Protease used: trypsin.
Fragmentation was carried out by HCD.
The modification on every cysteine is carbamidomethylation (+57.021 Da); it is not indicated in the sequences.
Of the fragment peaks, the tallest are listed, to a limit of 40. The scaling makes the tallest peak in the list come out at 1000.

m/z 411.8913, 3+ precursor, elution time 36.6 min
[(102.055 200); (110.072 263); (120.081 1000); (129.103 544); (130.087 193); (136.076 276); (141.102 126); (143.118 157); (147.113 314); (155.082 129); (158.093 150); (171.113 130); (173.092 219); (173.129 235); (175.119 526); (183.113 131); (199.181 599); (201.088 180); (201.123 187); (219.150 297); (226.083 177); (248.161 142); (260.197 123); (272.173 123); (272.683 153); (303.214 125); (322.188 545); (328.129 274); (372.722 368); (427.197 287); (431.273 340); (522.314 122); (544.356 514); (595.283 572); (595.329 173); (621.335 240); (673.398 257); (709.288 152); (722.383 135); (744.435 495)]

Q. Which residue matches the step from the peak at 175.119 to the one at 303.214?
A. Delta = 128.095; match: lysine (K) (residue mass 128.095).

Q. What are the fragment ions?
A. y1 +R (175.119), y2 +K (303.214), y3 +Q (431.273), y4 +I (544.356), y4++ (272.683), y5 +E (673.398), y6 +A (744.435), y6++ (372.722), y1-NH3 (158.093), b2-H2O (226.083), a1 (102.055), F immonium (120.081)

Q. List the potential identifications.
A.
#1 ENFVAEIQKR 99%

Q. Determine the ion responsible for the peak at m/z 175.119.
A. m/z 175.119 is assigned as y1, that is, the last residue (R), charge 1+.